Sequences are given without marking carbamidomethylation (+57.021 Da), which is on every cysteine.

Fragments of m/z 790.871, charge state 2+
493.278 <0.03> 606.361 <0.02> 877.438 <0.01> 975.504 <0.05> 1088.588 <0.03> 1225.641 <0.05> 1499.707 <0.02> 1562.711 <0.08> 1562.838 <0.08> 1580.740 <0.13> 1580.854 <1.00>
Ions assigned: 877.438 (y6), 1580.740 (prec)
Hits:
- QAEM[Oxidation]LDDLMEK[hydroxyisobutyryl]R [0.35]
- none of these [0.65]
Neutral mass: 1579.727 Da

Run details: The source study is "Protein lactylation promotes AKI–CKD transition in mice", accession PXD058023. organism=Mus musculus. Sample details: material: kidney. Proteins were digested with trypsin. Instrument used: timsTOF Pro. The software merged each recognised isotope cluster into one peak at charge 1.